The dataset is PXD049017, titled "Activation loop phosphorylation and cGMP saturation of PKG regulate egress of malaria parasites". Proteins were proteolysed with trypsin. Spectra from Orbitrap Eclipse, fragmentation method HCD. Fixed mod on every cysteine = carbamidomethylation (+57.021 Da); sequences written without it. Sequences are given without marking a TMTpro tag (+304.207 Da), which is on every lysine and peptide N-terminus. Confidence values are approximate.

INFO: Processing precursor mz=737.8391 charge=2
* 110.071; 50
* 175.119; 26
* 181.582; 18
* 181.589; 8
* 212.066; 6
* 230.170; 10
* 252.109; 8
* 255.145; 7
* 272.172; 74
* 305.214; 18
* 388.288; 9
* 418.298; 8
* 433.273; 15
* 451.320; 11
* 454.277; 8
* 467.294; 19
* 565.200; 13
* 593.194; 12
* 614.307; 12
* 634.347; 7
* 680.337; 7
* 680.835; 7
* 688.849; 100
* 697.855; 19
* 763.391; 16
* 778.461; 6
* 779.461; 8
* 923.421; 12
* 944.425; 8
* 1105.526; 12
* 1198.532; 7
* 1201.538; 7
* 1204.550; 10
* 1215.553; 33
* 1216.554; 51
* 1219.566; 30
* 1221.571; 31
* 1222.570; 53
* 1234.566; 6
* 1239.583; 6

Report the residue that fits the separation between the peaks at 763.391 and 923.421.
Between the peaks lies a gap of 160.030, matching cysteine (C) with carbamidomethylation, for which the residue mass is 160.031.

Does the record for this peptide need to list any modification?
Yes; phosphorylation on S7.

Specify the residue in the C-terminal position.
That is arginine (R).

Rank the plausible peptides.
QSNECIS(+79.97)PR, 99%

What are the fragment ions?
175.12: y1, 255.15: y2-NH3, 272.17: y2, 305.21: intact tag, 433.27: b1, 454.28: y4-H3PO4, 614.31: y5-H3PO4, 634.35: b3, 688.85: precursor-H3PO4^2+, 763.39: b4, 923.42: b5, 944.43: y8-H3PO4, 1105.53: b7-H3PO4

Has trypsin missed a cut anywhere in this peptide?
No.

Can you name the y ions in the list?
y1 and y2.

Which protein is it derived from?
Myosin F, putative (PF3D7_1329100, Q8IE50), residues 1131 to 1139.